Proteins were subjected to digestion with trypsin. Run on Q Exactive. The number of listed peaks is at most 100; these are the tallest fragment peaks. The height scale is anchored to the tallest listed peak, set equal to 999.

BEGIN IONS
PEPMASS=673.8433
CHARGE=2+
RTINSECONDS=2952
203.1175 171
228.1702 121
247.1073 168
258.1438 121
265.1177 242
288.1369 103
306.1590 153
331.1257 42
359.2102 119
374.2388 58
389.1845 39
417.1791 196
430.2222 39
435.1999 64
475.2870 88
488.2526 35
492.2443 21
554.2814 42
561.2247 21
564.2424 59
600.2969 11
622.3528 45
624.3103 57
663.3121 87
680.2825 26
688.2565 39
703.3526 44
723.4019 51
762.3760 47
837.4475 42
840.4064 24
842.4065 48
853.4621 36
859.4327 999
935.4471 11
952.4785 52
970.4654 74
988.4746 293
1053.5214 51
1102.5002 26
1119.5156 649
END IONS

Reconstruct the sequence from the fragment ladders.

The precursor's neutral mass is 1345.672 Da, given m/z 673.8433 and charge 2+.

The y ladder begins at 19.018 (water plus a proton) and is read from the C-terminus:
y2 306.1590: +287.1412 = a gap, perhaps M + R, or T + W
y3 435.1999: +129.0409 = E
y4 564.2424: +129.0425 = E
y5 663.3121: +99.0697 = V
y6 762.3760: +99.0639 = V
y7 859.4327: +97.0567 = P
y8 988.4746: +129.0419 = E
y9 1119.5156: +131.0410 = M
Whole peptide (MH+) minus the last y ion: 227.16 = a gap, perhaps K + V

Here is the b series, read from the N-terminus and starting from a proton (1.007):
b2 228.1702: +227.1629 = a gap, perhaps K + V
b3 359.2102: +131.0400 = M
b4 488.2526: +129.0424 = E

Combined: (227.1629 Da)MEPVVEE(287.1412 Da). These steps give only the mass of each gap.

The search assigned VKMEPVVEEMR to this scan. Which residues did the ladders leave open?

227.1629: VK, 227.163 by calculation
287.1412: MR, 287.142 by calculation
Its calculated mass is 1345.673 Da, and the precursor gives 1345.672.

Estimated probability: 0.99
Ion assignments: {"228.1702": "b2", "306.1590": "y2", "359.2102": "b3", "389.1845": "KME internal", "430.2222": "y7 2+", "435.1999": "y3", "488.2526": "b4", "554.2814": "PVVEE internal", "564.2424": "y4", "624.3103": "y10 2+", "663.3121": "y5", "762.3760": "y6", "842.4065": "y7-NH3", "859.4327": "y7", "970.4654": "y8-H2O", "988.4746": "y8", "1119.5156": "y9"}
Probably mixed in: EYTDNTFTVQK (2+), giving y3 374.2388, y4 475.2870, y5 622.3528, y6 723.4019, y7 837.4475, y9 1053.5214